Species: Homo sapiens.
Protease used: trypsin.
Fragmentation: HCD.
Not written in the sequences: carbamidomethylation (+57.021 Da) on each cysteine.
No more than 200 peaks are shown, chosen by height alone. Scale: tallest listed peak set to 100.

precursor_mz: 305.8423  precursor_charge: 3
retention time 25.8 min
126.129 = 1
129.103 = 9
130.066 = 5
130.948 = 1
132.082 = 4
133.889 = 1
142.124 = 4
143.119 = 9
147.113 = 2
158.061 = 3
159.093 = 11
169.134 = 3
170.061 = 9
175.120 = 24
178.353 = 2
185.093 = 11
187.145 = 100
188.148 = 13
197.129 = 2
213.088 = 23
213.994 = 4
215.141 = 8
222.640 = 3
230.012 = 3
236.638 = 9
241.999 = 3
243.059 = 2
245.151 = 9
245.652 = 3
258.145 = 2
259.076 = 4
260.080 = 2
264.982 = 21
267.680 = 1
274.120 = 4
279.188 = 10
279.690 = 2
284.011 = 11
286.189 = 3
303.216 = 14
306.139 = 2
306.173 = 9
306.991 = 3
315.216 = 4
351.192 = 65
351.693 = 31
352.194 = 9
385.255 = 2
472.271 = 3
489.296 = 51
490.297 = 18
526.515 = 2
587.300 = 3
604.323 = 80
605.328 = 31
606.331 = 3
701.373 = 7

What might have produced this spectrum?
{"TLPDWKR": "secure"}

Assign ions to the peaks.
* 175.12 = y(1)
* 303.22 = y(2)
* 489.30 = y(3)
* 245.15 = y(3)++
* 604.32 = y(4)
* 701.37 = y(5)
* 351.19 = y(5)++
* 215.14 = b(2)
* 286.19 = y(2)-NH3
* 472.27 = y(3)-NH3
* 236.64 = y(3)-NH3++
* 587.30 = y(4)-NH3
* 197.13 = b(2)-H2O
* 187.15 = a(2)
* 185.09 = int PD-CO
* 213.09 = int PD
* 159.09 = W immonium
* 188.15 = a(2) isotope
* 245.65 = y(3)++ isotope
* 351.69 = y(5)++ isotope
* 352.19 = y(5)++ 2nd isotope
* 490.30 = y(3) isotope
* 605.33 = y(4) isotope
* 606.33 = y(4) 2nd isotope

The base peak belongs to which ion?
m/z 187.145, ion a(2), the first 2 residues (TL), charge 1+, minus CO.